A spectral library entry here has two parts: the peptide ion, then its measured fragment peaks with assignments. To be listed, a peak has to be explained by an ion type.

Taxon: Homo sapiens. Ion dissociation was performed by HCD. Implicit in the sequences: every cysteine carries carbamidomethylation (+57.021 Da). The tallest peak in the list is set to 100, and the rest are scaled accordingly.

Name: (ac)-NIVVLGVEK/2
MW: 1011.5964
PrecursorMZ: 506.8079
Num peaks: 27
129.103 7 y1-H2O
130.087 4 y1-NH3
147.113 6 y1
157.061 100 b1
185.165 8 internal IV-CO
201.124 2 internal VE-CO
213.160 7 internal IV
229.118 2 internal VE
253.118 4 b2-NH3
258.145 5 y2-H2O
270.146 1 b2
270.182 2 internal VLG
276.157 4 y2
312.229 4 internal IVV
352.187 5 b3-NH3
369.251 4 internal VVLG
375.227 2 y3
399.225 2 internal LGVE
432.247 10 y4
451.256 2 b4-NH3
498.295 4 precursor-NH3++
545.332 11 y5
638.388 4 b6
644.400 26 y6
737.461 2 b7
743.469 8 y7
856.553 56 y8
Est. probability: 99%

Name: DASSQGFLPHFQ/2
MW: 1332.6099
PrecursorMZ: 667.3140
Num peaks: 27
101.071 12 imm(Q)
110.072 14 imm(H)
120.081 64 imm(F)
129.066 3 y1-H2O
147.077 12 y1
157.061 10 internal SS-H2O
159.077 43 a2
175.071 8 internal SS
187.071 47 b2
207.126 7 internal PH-CO
216.098 11 internal SQ
235.120 53 internal PH
256.092 21 b3-H2O
274.103 22 b3
285.135 4 internal HF
294.145 19 y2
343.124 10 b4-H2O
382.185 4 internal PHF
431.203 28 y3
510.246 4 y4-H2O
528.257 100 y4
641.340 26 y5
788.405 4 y6
845.429 43 y7
956.469 19 y8-NH3
1060.521 10 y9
1147.554 4 y10
Est. probability: 99%